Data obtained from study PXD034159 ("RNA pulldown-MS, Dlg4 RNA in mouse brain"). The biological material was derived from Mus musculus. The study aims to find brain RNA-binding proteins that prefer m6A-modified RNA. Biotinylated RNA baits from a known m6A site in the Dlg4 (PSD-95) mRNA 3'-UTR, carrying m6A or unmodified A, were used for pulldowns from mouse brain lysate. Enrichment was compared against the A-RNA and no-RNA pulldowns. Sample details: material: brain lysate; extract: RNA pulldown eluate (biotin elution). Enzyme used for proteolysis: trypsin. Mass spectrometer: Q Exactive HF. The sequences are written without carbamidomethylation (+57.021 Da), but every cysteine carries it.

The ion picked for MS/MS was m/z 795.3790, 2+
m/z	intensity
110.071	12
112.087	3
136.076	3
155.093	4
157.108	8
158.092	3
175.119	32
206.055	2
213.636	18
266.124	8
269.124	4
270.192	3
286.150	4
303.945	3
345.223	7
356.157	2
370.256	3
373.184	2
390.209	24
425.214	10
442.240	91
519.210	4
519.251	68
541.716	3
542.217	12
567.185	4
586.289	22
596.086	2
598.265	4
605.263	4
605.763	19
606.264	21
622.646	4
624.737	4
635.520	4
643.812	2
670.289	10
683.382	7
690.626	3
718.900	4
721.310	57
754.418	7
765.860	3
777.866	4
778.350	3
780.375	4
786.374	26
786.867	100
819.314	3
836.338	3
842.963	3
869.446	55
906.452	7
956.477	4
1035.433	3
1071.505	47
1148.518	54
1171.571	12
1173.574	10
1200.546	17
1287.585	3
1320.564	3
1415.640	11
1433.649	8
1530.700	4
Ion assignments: y1 175.12, y3 390.21, y4 519.25, y6 721.31, y7 836.34, y9 1035.43, y10 1148.52, y12 1320.56, y13 1433.65, b2 270.19, b4 442.24, b6 683.38, b7 754.42, b8 869.45, b9 956.48, b10 1071.51, b11 1200.55, b12 1287.59, b13 1415.64, y1-H2O 157.11, y1-NH3 158.09, y2-NH3 286.15, y3-NH3 373.18, y7-NH3 819.31, b4-NH3 425.21, precursor-H2O^2 786.37, precursor-NH3^2 786.87, imm R-NH3 112.09
Matches:
  RLGDLQADSDESQR (high)
PTMs: none; Molecular formula: C62H104N22O27; Precursor mass error: -0.4 ppm; Cleavages seen: 12 of 13; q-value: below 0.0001; From protein: Unconventional myosin-XVIIIa (Myo18a, Q9JMH9); Position in protein: 1406-1419; Stretches of unproven order: G3-D4